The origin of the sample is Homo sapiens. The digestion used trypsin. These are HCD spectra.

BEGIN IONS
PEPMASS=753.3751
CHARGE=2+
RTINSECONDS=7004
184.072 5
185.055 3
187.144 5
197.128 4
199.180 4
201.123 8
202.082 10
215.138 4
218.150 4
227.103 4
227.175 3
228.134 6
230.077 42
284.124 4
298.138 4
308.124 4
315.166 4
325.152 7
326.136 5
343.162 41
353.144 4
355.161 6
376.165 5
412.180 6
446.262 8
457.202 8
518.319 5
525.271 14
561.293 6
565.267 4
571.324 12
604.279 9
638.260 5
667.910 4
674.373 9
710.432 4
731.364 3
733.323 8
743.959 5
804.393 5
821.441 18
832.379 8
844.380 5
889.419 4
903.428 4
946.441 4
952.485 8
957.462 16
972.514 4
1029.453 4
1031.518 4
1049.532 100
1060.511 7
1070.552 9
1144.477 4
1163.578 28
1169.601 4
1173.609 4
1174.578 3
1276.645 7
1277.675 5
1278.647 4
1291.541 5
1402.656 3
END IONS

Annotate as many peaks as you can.
218.15 (y2 +AK), 446.26 (y4 +Q[+0.9840]V), 561.29 (y5 +D), 674.37 (y6 +L), 821.44 (y7 +F), 952.49 (y8 +M), 1049.53 (y9 +P), 525.27 (y9(2+)), 1163.58 (y10 +N), 230.08 (b2 +ND), 343.16 (b3 +L), 457.20 (b4 +N), 201.12 (y2-NH3), 1031.52 (y9-H2O), 325.15 (b3-H2O), 326.14 (b3-NH3), 202.08 (a2), 315.17 (a3), 228.13 (int(LN)), 604.28 (int(PMFLD)), 733.32 (int(PMFLDQ[+0.9840]))

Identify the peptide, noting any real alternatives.
1. NDLNPMFLDQ[+0.9840]VAK [0.99]

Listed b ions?
b2, b3 and b4.

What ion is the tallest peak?
The ion observed at m/z 1049.532 is y9. It represents the last 9 residues (PMFLDQVAK), charge 1+.

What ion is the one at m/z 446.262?
Ion: y4. m/z: 446.262. Corresponds to the last 4 residues (QVAK), charge 1+.

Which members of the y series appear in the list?
y2, y4, y5, y6, y7, y8, y9 and y10.